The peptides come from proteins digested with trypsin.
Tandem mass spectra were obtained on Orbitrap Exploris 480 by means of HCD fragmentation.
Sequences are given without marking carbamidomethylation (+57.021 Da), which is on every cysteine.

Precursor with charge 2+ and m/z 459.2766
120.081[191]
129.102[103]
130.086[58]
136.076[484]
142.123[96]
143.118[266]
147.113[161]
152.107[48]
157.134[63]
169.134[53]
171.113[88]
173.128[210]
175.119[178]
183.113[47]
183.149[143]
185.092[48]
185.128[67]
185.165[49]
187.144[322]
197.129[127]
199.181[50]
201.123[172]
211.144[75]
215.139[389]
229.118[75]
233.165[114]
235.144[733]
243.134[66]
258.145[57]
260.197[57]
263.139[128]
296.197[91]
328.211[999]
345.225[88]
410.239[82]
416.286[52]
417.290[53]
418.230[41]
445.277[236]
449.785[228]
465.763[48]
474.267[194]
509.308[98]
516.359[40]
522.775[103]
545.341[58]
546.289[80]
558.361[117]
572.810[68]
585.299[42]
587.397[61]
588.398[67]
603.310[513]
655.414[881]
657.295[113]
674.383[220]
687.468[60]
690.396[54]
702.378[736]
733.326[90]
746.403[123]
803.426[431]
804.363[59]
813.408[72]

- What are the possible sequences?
  YVPIAQVK, fairly high

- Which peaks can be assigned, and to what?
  {"129.102": "y1-H2O", "130.086": "y1-NH3", "136.076": "Y immonium", "147.113": "y1", "235.144": "a2", "263.139": "b2", "328.211": "y6(2+)", "410.239": "int PIAQ", "445.277": "y4", "509.308": "int PIAQV", "558.361": "y5", "655.414": "y6"}

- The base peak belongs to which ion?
  That peak, m/z 328.211, is y6(2+): the last 6 residues (PIAQVK), charge 2+.

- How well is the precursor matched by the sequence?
  The m/z should be 459.2764 in theory, so the error is +0.5 ppm.